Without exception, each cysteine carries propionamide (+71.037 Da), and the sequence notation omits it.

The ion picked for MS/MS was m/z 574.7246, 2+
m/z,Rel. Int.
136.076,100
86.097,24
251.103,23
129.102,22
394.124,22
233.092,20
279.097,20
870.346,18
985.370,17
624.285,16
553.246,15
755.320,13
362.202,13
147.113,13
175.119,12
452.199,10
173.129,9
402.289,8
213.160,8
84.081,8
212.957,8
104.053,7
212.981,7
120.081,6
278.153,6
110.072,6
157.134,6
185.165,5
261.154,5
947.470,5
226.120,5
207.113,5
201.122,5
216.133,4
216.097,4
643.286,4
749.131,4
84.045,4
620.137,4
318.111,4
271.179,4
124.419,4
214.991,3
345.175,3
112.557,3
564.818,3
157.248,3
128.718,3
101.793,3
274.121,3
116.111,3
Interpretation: YDDMATCMK
Match confidence: 99%
Modifications: only the fixed ones
Calculated mass: 1147.4348 Da
Mass error: -0.1 ppm
Protein: 14-3-3 protein theta (YWHAQ, Q3SZI4)
Location: 19-27
Neutral mass: 1147.435 Da
Order taken from the database: none
Peak identities:
84.081: immonium K-NH3
104.053: immonium M
129.102: y1-H2O
136.076: immonium Y
147.113: y1
251.103: a2
278.153: y2
279.097: b2
318.111: int(DMA)
394.124: b3
452.199: y3
553.246: y4
624.285: y5
755.320: y6
870.346: y7
985.370: y8

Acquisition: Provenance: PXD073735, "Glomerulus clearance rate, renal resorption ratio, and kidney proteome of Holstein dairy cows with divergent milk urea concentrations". The sample analysed here came from Bos taurus. Sample details: strain: German Holstein; material: kidney cortex and medulla; medium: total mixed ration, 15% crude protein. The protein sample was treated with trypsin for digestion. Instrument for these spectra: Q Exactive HF.